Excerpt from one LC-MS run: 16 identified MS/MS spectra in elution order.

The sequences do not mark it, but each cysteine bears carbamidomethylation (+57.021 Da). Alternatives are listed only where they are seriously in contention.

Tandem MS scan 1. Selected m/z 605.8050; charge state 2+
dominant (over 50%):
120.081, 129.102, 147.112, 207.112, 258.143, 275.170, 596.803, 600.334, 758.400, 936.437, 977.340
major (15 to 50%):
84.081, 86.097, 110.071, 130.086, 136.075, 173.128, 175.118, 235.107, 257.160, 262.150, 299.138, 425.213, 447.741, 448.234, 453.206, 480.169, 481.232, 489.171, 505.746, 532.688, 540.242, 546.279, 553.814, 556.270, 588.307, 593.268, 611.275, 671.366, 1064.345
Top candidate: VTDHSAPLDQK
Conf.: almost certain
Annotated peaks:
m/z 147.112: y1
m/z 275.170: y2
m/z 600.334: y5
m/z 671.366: y6
m/z 758.400: y7
m/z 448.234: y8^2
m/z 505.746: y9^2
m/z 556.270: y10^2
m/z 453.206: b4
m/z 540.242: b5
m/z 611.275: b6
m/z 936.437: b9
m/z 129.102: y1-18
m/z 130.086: y1-17
m/z 257.160: y2-18
m/z 258.143: y2-17
m/z 593.268: b6-18
m/z 173.128: a2
m/z 425.213: a4
m/z 596.803: prec-18^2
m/z 84.081: imm. K-17
m/z 86.097: imm. L/I
m/z 110.071: imm. H

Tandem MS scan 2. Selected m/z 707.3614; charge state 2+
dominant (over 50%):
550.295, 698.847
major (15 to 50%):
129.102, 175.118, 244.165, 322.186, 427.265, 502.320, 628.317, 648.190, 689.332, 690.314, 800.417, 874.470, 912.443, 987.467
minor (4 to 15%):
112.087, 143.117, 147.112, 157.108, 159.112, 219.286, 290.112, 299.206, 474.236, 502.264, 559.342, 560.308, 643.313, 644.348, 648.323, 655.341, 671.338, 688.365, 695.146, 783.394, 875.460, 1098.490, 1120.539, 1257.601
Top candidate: RQQLEQEAQQR
Conf.: highly likely
Annotated peaks:
m/z 175.118: y1
m/z 502.264: y4
m/z 1257.601: y10
m/z 655.341: b5
m/z 783.394: b6
m/z 912.443: b7
m/z 157.108: y1-18
m/z 698.847: prec-17^2
m/z 112.087: imm. R-17

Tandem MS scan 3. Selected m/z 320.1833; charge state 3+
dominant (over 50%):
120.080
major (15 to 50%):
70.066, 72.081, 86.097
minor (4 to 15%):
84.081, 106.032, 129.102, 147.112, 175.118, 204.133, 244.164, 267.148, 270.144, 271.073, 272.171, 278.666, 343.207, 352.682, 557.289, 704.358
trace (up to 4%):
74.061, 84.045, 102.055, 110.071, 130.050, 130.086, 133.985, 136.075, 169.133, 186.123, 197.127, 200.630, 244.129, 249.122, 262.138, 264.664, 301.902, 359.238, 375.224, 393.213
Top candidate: VKCPVLDK
Conf.: highly likely
Annotated peaks:
m/z 147.112: y1
m/z 74.061: y1^2
m/z 262.138: y2
m/z 375.224: y3
m/z 129.102: y1-18
m/z 130.086: y1-17
m/z 244.129: y2-18
m/z 70.066: imm. P
m/z 72.081: imm. V
m/z 84.081: imm. K-17
m/z 86.097: imm. L/I

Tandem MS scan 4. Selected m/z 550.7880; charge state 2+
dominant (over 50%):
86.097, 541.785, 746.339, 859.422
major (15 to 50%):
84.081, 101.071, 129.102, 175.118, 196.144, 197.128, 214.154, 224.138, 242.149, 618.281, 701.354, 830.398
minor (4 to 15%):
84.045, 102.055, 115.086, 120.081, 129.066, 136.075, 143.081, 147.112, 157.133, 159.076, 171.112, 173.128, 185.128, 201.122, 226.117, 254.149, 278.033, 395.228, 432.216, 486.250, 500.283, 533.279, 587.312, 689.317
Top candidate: QIIGAADQER
Conf.: almost certain
Annotated peaks:
m/z 175.118: y1
m/z 432.216: y3
m/z 618.281: y5
m/z 689.317: y6
m/z 746.339: y7
m/z 859.422: y8
m/z 242.149: b2
m/z 224.138: b2-18
m/z 395.228: b4-17
m/z 101.071: a1
m/z 214.154: a2
m/z 541.785: prec-18^2
m/z 115.086: internal AA-28
m/z 129.066: internal GA
m/z 143.081: internal AA
m/z 171.112: internal IG
m/z 84.045: imm. E-18
m/z 86.097: imm. L/I
m/z 102.055: imm. E

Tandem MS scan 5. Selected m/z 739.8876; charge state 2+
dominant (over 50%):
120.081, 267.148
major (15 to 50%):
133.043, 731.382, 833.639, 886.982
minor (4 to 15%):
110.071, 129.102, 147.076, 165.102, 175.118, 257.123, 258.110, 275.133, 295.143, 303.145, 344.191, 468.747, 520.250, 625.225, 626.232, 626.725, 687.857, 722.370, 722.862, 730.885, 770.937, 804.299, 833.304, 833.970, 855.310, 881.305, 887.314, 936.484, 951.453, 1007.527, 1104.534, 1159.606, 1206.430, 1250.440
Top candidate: YRAEQTQGGLISR
Conf.: highly likely
Annotated peaks:
m/z 175.118: y1
m/z 1159.606: y11
m/z 520.250: b4
m/z 1104.534: b10
m/z 303.145: b2-17
m/z 730.885: prec-18^2
m/z 731.382: prec-17^2

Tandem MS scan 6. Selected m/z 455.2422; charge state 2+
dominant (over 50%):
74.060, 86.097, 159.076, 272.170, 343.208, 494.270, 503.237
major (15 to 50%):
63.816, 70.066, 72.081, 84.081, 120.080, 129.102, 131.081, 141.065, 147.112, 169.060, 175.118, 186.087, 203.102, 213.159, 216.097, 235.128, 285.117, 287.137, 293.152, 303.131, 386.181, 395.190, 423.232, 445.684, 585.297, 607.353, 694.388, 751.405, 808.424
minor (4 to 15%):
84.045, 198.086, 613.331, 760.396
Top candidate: TGGSIAFTR
Conf.: highly likely
Annotated peaks:
m/z 175.118: y1
m/z 423.232: y3
m/z 494.270: y4
m/z 607.353: y5
m/z 694.388: y6
m/z 751.405: y7
m/z 808.424: y8
m/z 159.076: b2
m/z 216.097: b3
m/z 303.131: b4
m/z 141.065: b2-18
m/z 198.086: b3-18
m/z 285.117: b4-18
m/z 74.060: a1
m/z 131.081: a2
m/z 86.097: imm. L/I
m/z 120.080: imm. F

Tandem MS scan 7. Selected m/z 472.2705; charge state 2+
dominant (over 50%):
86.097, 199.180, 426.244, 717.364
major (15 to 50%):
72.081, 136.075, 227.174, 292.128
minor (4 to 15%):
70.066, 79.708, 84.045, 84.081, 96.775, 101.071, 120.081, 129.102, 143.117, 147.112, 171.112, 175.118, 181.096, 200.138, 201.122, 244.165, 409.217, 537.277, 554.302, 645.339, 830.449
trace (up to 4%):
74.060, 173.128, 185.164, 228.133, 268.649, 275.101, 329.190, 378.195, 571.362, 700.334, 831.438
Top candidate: LIYQPGPR
Conf.: almost certain
Annotated peaks:
m/z 175.118: y1
m/z 329.190: y3
m/z 426.244: y4
m/z 554.302: y5
m/z 717.364: y6
m/z 830.449: y7
m/z 227.174: b2
m/z 409.217: y4-17
m/z 537.277: y5-17
m/z 700.334: y6-17
m/z 199.180: a2
m/z 292.128: internal YQ
m/z 70.066: imm. P
m/z 84.045: imm. Q-17
m/z 86.097: imm. L/I
m/z 101.071: imm. Q
m/z 136.075: imm. Y

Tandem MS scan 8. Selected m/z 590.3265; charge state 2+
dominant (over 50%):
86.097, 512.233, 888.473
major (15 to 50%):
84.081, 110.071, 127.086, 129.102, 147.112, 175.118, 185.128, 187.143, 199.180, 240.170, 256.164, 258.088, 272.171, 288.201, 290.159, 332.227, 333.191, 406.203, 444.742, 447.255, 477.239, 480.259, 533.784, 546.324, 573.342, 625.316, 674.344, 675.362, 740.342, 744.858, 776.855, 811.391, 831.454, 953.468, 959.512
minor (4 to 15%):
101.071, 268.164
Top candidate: LAAIHGIEAER
Conf.: almost certain
Annotated peaks:
m/z 175.118: y1
m/z 674.344: y6
m/z 406.203: y7^2
m/z 533.784: y10^2
m/z 185.128: b2
m/z 256.164: b3
m/z 86.097: imm. L/I
m/z 110.071: imm. H

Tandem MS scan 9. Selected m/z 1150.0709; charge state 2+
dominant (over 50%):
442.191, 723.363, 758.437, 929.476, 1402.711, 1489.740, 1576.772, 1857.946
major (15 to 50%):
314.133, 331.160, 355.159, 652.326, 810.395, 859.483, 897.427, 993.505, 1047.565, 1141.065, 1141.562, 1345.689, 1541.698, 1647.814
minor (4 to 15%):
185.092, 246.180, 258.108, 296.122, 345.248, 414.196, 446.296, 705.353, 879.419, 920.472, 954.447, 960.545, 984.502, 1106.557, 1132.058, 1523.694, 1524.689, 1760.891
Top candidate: SPEQPLASSGPSNSTTPNTTVVK
Conf.: almost certain
Annotated peaks:
m/z 246.180: y2
m/z 345.248: y3
m/z 446.296: y4
m/z 758.437: y7
m/z 859.483: y8
m/z 1047.565: y10
m/z 1345.689: y13
m/z 1402.711: y14
m/z 1489.740: y15
m/z 1576.772: y16
m/z 1647.814: y17
m/z 1760.891: y18
m/z 1857.946: y19
m/z 929.476: y19^2
m/z 993.505: y20^2
m/z 1106.557: y22^2
m/z 185.092: b2
m/z 314.133: b3
m/z 442.191: b4
m/z 652.326: b6
m/z 723.363: b7
m/z 810.395: b8
m/z 897.427: b9
m/z 954.447: b10
m/z 1541.698: b16
m/z 920.472: y19-18^2
m/z 984.502: y20-18^2
m/z 296.122: b3-18
m/z 705.353: b7-18
m/z 879.419: b9-18
m/z 1523.694: b16-18
m/z 414.196: a4
m/z 1141.065: prec-18^2
m/z 1141.562: prec-17^2
m/z 258.108: internal EQ
m/z 355.159: internal PEQ
m/z 1524.689: b16-18 isotope

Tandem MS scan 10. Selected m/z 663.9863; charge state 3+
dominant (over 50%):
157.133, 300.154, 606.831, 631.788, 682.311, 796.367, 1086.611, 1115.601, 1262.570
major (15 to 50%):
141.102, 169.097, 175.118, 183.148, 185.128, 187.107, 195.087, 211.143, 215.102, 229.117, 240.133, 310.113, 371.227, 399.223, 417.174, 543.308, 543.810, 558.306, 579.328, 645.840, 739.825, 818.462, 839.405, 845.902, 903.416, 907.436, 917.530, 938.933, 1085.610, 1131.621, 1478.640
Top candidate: LADVIDTPEESDEVDKSK
Conf.: highly likely
Annotated peaks:
m/z 907.436: y8
m/z 1262.570: y11
m/z 631.788: y11^2
m/z 682.311: y12^2
m/z 1478.640: y13
m/z 739.825: y13^2
m/z 796.367: y14^2
m/z 845.902: y15^2
m/z 903.416: y16^2
m/z 938.933: y17^2
m/z 185.128: b2
m/z 300.154: b3
m/z 399.223: b4
m/z 157.133: a2
m/z 371.227: a4
m/z 187.107: internal DV-28
m/z 215.102: internal DV
m/z 229.117: internal ID

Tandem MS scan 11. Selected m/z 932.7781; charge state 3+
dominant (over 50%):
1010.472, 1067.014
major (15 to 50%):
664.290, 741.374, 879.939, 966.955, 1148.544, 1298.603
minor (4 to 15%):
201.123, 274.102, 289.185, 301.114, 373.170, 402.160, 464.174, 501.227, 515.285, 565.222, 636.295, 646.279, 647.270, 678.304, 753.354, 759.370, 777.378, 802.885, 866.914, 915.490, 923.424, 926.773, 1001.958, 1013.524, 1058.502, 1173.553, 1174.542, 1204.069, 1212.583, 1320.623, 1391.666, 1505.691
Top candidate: VTGDQYISAEQVNAFCGSKPEPEAAK
Conf.: almost certain
Annotated peaks:
m/z 289.185: y3
m/z 515.285: y5
m/z 741.374: y7
m/z 1013.524: y10
m/z 1173.553: y11
m/z 1320.623: y12
m/z 1391.666: y13
m/z 1505.691: y14
m/z 753.354: y14^2
m/z 802.885: y15^2
m/z 866.914: y16^2
m/z 966.955: y18^2
m/z 1010.472: y19^2
m/z 1067.014: y20^2
m/z 1148.544: y21^2
m/z 1212.583: y22^2
m/z 1298.603: y24^2
m/z 201.123: b2
m/z 373.170: b4
m/z 501.227: b5
m/z 664.290: b6
m/z 777.378: b7
m/z 1001.958: y19-17^2
m/z 1058.502: y20-17^2
m/z 1204.069: y22-17^2
m/z 646.279: b6-18
m/z 647.270: b6-17
m/z 759.370: b7-18
m/z 1174.542: b11-18
m/z 636.295: a6
m/z 926.773: prec-18^3
m/z 274.102: internal TGD
m/z 301.114: internal GDQ
m/z 402.160: internal TGDQ
m/z 464.174: internal GDQY

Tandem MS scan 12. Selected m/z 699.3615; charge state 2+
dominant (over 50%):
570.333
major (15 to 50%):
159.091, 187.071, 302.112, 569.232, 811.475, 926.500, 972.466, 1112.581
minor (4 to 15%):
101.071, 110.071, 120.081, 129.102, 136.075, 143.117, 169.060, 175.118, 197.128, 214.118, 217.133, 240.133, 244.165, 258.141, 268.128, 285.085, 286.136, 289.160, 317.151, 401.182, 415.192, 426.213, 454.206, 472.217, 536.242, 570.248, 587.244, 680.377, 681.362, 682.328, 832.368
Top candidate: EGVWDLQPAINR
Conf.: almost certain
Annotated peaks:
m/z 175.118: y1
m/z 289.160: y2
m/z 570.333: y5
m/z 811.475: y7
m/z 926.500: y8
m/z 1112.581: y9
m/z 187.071: b2
m/z 286.136: b3
m/z 472.217: b4
m/z 587.244: b5
m/z 681.362: y6-17
m/z 169.060: b2-18
m/z 268.128: b3-18
m/z 454.206: b4-18
m/z 569.232: b5-18
m/z 258.141: a3
m/z 302.112: internal WD
m/z 401.182: internal VWD
m/z 415.192: internal WDL
m/z 101.071: imm. Q
m/z 159.091: imm. W

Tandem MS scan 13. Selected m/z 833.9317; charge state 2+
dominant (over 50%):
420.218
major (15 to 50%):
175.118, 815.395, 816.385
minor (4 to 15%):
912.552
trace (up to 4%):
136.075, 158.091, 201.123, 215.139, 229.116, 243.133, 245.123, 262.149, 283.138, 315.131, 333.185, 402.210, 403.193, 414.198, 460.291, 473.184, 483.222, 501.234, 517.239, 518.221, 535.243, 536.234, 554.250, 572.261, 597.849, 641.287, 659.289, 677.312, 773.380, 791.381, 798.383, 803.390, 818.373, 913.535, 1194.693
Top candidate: LEDDPANPELILTAR
Conf.: highly likely
Annotated peaks:
m/z 175.118: y1
m/z 460.291: y4
m/z 912.552: y8
m/z 1194.693: y11
m/z 597.849: y11^2
m/z 243.133: b2
m/z 473.184: b4
m/z 641.287: b6
m/z 158.091: y1-17
m/z 215.139: a2

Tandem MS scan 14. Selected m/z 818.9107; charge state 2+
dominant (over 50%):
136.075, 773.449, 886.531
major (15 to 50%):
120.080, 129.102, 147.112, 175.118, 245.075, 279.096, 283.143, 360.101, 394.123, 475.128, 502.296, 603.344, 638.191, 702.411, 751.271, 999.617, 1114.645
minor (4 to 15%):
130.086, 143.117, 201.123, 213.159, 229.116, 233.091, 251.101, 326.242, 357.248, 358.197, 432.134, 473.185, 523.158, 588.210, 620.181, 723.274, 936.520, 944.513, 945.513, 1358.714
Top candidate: YDDEDIIAVTNQLK
Conf.: highly likely
Annotated peaks:
m/z 147.112: y1
m/z 502.296: y4
m/z 603.344: y5
m/z 702.411: y6
m/z 773.449: y7
m/z 886.531: y8
m/z 999.617: y9
m/z 1114.645: y10
m/z 1358.714: y12
m/z 279.096: b2
m/z 394.123: b3
m/z 638.191: b5
m/z 751.271: b6
m/z 129.102: y1-18
m/z 130.086: y1-17
m/z 620.181: b5-18
m/z 251.101: a2
m/z 201.123: internal VT
m/z 229.116: internal DI
m/z 245.075: internal DE
m/z 360.101: internal DDE
m/z 473.185: internal DEDI
m/z 475.128: internal DDED
m/z 136.075: imm. Y

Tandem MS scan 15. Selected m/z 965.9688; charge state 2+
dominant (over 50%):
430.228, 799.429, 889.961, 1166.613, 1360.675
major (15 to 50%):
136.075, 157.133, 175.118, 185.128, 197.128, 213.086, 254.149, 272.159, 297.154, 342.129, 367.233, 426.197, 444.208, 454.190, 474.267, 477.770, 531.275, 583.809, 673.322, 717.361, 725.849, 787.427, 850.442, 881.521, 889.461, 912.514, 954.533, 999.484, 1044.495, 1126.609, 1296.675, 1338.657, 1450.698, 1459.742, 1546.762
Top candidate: EGDGLVSM[Oxidation]DVLPVELADR
Conf.: highly likely
Annotated peaks:
m/z 175.118: y1
m/z 474.267: y4
m/z 799.429: y7
m/z 912.514: y8
m/z 1126.609: y10
m/z 1360.675: y12
m/z 1459.742: y13
m/z 1296.675: y12-64
m/z 454.190: b5-18

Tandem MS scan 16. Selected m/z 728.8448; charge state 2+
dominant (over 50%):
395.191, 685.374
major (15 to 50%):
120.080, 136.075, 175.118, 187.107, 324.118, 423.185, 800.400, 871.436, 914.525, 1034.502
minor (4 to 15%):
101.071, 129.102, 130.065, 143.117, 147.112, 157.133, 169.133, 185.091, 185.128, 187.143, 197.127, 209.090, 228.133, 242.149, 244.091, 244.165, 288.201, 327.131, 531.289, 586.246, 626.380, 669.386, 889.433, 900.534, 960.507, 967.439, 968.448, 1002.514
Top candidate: [Gln->pyro-Glu]-QPDVYADPWNLR
Conf.: almost certain
Annotated peaks:
m/z 175.118: y1
m/z 288.201: y2
m/z 685.374: y5
m/z 800.400: y6
m/z 871.436: y7
m/z 1034.502: y8
m/z 209.090: b2
m/z 324.118: b3
m/z 423.185: b4
m/z 586.246: b5
m/z 395.191: a4
m/z 228.133: internal NL
m/z 101.071: imm. Q
m/z 136.075: imm. Y

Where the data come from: Sample conditions: organism: Synechococcus; treatment: cyanophage infection. Proteolysis: trypsin. MS instrument: Q Exactive | fragmentation: HCD.